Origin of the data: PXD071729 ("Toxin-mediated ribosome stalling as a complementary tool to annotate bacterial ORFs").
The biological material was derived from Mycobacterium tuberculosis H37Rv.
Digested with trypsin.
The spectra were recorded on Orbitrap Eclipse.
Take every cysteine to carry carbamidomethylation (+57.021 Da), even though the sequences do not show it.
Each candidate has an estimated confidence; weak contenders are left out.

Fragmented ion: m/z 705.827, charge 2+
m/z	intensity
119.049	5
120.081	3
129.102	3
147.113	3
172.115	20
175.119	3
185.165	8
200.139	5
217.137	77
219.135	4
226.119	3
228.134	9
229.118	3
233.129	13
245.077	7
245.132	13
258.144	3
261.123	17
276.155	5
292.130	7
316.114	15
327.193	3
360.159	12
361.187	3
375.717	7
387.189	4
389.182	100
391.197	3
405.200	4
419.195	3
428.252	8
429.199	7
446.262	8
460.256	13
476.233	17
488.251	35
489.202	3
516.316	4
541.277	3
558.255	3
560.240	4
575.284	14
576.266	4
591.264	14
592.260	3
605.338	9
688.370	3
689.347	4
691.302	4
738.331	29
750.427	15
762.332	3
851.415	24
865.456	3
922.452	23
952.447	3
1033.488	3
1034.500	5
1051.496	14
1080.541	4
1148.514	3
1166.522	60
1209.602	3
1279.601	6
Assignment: MIDEALFDAEEK - confident
Molecular formula: C61H95N13O23S; Calculated mass: 1409.6384 Da; Share of listed intensity explained: 50%; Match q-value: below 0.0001; Protein match: Ribosome-recycling factor (frr, P9WGY1); Protein positions: 1-12; Species: Mycobacterium tuberculosis; Precursor neutral mass: 1409.639 Da; Order taken from the database: none
Fragment matches: {"120.081": "imm. F", "129.102": "y1-H2O", "147.113": "y1", "217.137": "a2", "229.118": "ID internal", "245.077": "DE internal", "245.132": "b2", "258.144": "y2-H2O", "276.155": "y2", "316.114": "DEA internal", "360.159": "b3", "387.189": "y3-H2O", "405.200": "y3", "429.199": "IDEA internal", "476.233": "y4", "489.202": "b4", "560.240": "b5", "591.264": "y5", "738.331": "y6", "851.415": "y7", "922.452": "y8", "1033.488": "y9-H2O", "1051.496": "y9", "1148.514": "y10-H2O", "1166.522": "y10", "1279.601": "y11"}
Another precursor seems to contribute: VLSDGDHVEVGQQLMEGSADPHEVLR (4+), giving y1 175.119, y4 516.316, y6 750.427, y7 865.456, y10 1080.541